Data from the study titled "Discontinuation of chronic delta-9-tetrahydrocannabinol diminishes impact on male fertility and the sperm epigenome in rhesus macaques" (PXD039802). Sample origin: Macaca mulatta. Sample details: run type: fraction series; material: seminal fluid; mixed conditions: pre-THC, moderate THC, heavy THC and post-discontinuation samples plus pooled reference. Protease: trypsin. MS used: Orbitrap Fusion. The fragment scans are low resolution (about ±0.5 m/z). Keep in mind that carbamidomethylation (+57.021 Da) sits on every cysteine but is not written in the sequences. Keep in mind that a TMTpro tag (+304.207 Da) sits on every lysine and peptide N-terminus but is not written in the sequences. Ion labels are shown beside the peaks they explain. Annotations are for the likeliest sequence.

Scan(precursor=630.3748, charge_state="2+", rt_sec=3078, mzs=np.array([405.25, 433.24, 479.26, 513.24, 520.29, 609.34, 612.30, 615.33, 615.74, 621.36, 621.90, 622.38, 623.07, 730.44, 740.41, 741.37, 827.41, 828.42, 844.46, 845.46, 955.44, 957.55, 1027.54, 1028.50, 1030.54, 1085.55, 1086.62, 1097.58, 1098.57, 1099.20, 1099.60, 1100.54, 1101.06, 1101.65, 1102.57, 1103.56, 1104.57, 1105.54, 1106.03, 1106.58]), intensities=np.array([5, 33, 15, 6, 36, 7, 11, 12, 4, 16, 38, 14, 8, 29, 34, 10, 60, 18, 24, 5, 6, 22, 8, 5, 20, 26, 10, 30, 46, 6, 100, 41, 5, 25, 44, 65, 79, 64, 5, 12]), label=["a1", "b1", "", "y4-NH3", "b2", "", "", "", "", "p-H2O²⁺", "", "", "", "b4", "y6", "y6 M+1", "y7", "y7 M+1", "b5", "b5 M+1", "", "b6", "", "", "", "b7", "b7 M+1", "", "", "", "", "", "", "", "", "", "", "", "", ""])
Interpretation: QSPINLQR [0.99]
Mods: only the fixed ones | Calculated monoisotopic mass: 1258.7318 Da | Cleavages seen: 6 of 7 | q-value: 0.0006 | Precursor neutral mass: 1258.735 Da | Order not fixed by the main ion series: P3-I4